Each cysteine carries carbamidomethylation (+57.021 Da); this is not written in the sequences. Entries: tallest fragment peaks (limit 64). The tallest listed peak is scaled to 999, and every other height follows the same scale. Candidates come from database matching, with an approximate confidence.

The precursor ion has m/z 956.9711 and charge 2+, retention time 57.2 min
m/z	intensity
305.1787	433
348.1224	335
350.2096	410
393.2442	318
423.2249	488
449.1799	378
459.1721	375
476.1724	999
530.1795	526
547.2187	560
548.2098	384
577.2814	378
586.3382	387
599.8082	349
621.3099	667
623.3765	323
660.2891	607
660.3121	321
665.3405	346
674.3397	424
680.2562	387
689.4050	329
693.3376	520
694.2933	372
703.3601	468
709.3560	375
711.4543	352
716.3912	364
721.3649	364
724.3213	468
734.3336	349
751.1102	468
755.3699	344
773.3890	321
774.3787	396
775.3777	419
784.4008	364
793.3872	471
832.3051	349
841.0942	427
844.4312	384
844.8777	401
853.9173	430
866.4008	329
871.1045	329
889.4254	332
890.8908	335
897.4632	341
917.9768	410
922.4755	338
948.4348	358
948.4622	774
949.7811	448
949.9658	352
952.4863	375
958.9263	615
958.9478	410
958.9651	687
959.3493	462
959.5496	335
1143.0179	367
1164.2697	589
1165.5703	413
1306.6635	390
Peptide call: M(ox)EAQALLQDYISTQSAK [very strong, 99%]
PTMs: oxidation on M1
Formula: C81H133N21O30S
Precursor mass error: +1.5 ppm
Cleavages seen: 8 of 16
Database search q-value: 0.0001
Protein's organism: Homo sapiens
Observed mass: 1911.928 Da
Order not fixed by the main ion series: M1-A3, Q8-D9, Y10-I11, S12-Q14, S15-K17
Fragment annotation:
305.1787  y3+
348.1224  b3+
476.1724  b4+
547.2187  b5+
621.3099  y6+
660.3121  b6+
716.3912  y7-H2O+
755.3699  b7-H2O+
773.3890  b7+
897.4632  y8+
948.4622  p-NH3++

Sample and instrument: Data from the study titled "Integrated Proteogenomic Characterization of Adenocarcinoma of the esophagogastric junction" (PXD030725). Taxonomy: Homo sapiens. Experimental condition: material: esophagogastric junction tissue. Digestion protease: trypsin. Acquisition was done on autoflex.